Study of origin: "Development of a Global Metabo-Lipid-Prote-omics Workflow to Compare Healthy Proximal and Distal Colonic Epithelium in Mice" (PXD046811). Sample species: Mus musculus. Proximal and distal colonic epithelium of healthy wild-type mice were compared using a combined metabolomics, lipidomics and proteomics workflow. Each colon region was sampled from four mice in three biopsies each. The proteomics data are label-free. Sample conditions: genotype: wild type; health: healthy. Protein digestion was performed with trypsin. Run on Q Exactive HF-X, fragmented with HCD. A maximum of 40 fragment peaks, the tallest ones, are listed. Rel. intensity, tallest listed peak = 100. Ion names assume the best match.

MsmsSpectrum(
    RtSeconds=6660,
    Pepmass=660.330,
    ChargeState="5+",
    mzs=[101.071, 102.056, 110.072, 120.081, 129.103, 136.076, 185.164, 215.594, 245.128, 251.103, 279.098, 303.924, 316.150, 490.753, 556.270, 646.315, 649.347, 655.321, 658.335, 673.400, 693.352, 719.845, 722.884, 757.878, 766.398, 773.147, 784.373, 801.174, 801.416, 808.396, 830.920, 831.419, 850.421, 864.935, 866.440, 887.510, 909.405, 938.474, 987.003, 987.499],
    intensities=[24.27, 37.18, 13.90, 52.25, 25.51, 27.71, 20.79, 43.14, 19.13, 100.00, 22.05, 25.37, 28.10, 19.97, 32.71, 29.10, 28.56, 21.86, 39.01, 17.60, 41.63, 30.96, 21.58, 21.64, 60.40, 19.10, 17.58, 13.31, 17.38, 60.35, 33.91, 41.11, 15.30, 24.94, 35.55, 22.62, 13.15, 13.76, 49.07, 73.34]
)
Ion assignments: 673.400 (y(5)) | 649.347 (y(10)²⁺) | 722.884 (y(11)²⁺ +F) | 766.398 (y(12)²⁺ +S) | 830.920 (y(13)²⁺ +E) | 866.440 (y(14)²⁺ +A) | 490.753 (b(9)²⁺) | 556.270 (b(10)²⁺ +M) | 655.321 (b(12)²⁺ +PT) | 719.845 (b(13)²⁺ +E) | 129.103 (y(1)-H2O) | 646.315 (b(12)-H2O²⁺) | 101.071 (immonium Q) | 102.056 (immonium E) | 110.072 (immonium H) | 120.081 (immonium F) | 136.076 (immonium Y) | 831.419 (y(13)²⁺ iso1)
Call: GNKPDFHLAMPTEQAESFYNSFLEQLRK
Assignment confidence: 0.90
Theoretical neutral mass: 3296.5924 Da | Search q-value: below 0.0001 | Protein match: D-aminoacyl-tRNA deacylase 1 (Dtd1, Q9DD18) | Location: 88-115 | Observed mass: 3296.614 Da